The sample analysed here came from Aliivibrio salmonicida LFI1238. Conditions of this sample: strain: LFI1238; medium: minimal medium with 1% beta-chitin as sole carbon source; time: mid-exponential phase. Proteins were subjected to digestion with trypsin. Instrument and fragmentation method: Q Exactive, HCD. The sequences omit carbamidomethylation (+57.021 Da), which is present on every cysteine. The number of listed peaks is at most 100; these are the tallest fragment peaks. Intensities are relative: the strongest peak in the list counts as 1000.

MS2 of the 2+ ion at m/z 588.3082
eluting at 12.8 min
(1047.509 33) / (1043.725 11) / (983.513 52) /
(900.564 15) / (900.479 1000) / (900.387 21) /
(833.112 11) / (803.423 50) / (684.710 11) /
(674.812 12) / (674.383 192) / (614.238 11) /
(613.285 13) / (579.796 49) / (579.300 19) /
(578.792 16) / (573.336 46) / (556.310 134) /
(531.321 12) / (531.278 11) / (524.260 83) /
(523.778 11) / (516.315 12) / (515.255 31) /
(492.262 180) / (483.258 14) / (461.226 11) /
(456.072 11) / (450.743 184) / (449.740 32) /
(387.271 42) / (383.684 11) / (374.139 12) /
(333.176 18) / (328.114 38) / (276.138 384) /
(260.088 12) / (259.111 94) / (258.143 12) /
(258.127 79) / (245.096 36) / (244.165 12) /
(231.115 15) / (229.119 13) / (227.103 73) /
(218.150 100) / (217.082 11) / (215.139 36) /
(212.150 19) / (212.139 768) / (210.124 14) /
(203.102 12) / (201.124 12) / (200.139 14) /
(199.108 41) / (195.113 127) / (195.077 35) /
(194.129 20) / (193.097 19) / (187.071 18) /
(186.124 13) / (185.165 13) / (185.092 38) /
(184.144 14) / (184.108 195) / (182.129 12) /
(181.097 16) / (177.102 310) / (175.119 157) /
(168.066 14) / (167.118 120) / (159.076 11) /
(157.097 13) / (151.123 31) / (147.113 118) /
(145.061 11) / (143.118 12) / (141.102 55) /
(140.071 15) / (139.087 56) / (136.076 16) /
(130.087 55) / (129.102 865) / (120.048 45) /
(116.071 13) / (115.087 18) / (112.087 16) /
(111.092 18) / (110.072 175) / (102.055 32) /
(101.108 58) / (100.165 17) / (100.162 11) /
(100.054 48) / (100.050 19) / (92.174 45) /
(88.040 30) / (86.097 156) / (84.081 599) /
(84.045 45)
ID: KM[+15.9949]PETGEVIR
Match probability: 0.99
PTMs: oxidation on M2
Formula: C49H86N14O17S
Calculated mass: 1174.6016 Da
Precursor error: +0.2 ppm
Cleavages seen: 8 of 9
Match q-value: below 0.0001
From protein: Enoyl-[acyl-carrier-protein] reductase [NADH] (fabV, B6EHQ2)
Taxon: Aliivibrio salmonicida
Measured neutral mass: 1174.602 Da
Stretches of unproven order: V8-I9
Assignments: 175.119 (y1); 387.271 (y3); 516.315 (y4); 573.336 (y5); 674.383 (y6); 803.423 (y7); 900.479 (y8); 450.743 (y8^2+); 1047.509 (y9); 524.260 (y9^2+); 276.138 (b2); 556.310 (y5-NH3); 983.513 (y9-CH4SO); 492.262 (y9-CH4SO^2+); 515.255 (y9-H2O^2+); 212.139 (b2-CH4SO); 258.127 (b2-H2O); 259.111 (b2-NH3); 101.108 (a1); 579.300 (prec-H2O^2+); 579.796 (prec-NH3^2+); 374.139 (int. M[+15.9949]PE); 613.285 (int. PETGEV); 84.045 (immonium E-H2O); 84.081 (immonium K-NH3); 86.097 (immonium L/I); 102.055 (immonium E); 112.087 (immonium R-NH3)